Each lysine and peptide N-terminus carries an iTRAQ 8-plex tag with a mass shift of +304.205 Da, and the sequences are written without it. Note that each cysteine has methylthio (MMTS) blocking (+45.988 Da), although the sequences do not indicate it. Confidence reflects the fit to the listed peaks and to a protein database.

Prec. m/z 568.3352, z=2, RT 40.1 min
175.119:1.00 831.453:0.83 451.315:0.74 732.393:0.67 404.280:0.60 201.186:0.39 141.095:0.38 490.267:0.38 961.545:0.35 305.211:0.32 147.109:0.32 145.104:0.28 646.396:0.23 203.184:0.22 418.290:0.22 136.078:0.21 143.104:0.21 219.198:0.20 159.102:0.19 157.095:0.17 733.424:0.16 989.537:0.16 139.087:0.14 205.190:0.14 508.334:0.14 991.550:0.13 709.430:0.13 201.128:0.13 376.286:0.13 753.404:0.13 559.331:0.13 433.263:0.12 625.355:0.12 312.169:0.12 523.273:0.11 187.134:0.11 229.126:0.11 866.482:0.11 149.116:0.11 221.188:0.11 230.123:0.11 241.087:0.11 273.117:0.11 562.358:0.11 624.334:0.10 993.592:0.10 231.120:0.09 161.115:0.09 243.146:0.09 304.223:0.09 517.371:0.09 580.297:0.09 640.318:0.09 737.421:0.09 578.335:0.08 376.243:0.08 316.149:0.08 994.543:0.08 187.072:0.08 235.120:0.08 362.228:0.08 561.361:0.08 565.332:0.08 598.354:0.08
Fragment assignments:
y1: 175.119
y4: 490.267
y6: 732.393
b1: 404.280
b2: 517.371
b3: 646.396
b6: 961.545
y2-NH3: 273.117
a1: 376.286
precursor-H2O(2+): 559.331
internal SLD: 316.149
Potential peptides:
1. VLESLDR, 0.55
2. none of these, 0.45
Neutral mass: 1134.656 Da

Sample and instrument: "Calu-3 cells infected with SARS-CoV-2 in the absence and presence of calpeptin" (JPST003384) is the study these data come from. Organism(s): Homo sapiens. Sample details: strain: Calu-3; material: cells. The enzyme used for digestion was trypsin. Instrument of acquisition: TripleTOF 5600.